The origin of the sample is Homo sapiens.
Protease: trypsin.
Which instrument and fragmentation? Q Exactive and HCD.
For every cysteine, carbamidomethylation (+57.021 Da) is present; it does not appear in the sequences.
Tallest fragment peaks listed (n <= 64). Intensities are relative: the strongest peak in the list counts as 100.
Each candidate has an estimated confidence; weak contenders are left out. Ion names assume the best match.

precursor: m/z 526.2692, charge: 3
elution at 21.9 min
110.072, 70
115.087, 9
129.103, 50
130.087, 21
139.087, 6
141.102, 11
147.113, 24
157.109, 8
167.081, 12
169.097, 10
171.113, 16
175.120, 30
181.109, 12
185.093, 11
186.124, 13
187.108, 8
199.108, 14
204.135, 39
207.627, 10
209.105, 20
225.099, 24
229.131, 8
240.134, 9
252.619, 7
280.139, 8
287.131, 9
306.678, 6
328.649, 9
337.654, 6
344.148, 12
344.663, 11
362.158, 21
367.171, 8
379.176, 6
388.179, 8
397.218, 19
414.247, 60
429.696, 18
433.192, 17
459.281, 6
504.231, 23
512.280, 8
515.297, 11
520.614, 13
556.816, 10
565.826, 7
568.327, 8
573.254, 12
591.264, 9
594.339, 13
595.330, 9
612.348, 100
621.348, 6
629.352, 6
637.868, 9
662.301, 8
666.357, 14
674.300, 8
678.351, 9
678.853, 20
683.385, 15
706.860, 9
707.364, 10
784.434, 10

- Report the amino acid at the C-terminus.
  R, that is, arginine.

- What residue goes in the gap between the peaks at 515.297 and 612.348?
  It works out to 97.051, which fits proline (P) (residue mass 97.053).

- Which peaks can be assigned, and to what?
  612.348 y6
110.072 imm. H
414.247 y4
175.120 y1
225.099 b2
504.231 b5
362.158 b3
209.105 int. HA
397.218 y4-NH3
433.192 b4
171.113 int. PT-CO
683.385 y7
666.357 y7-NH3
199.108 int. PT
594.339 y6-H2O
573.254 b6-H2O
344.148 b3-H2O
181.109 int. HA-CO
141.102 int. AP-CO
515.297 y5
207.627 y4 2+
784.434 y8
169.097 int. AP
591.264 b6
240.134 int. PAA
287.131 b6-H2O 2+
280.139 int. HAA
674.300 b7-H2O
388.179 b8-H2O 2+
229.131 y2-NH3
367.171 int. HAAS
157.109 y1-H2O
252.619 b5 2+
337.654 b7-H2O 2+
306.678 y6 2+

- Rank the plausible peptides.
  SHHAASTTTAPTPAAR (99%)

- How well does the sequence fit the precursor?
  We calculate m/z 526.2657, so the error is +6.6 ppm.

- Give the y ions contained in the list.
  y1, y4, y5, y6, y7 and y8.

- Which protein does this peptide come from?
  E3 ubiquitin-protein ligase HUWE1 (HUWE1, Q7Z6Z7), residues 1084 to 1099.

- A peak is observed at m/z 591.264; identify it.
  The ion at m/z 591.264 is b6, corresponding to the first 6 residues (SHHAAS), charge 1+.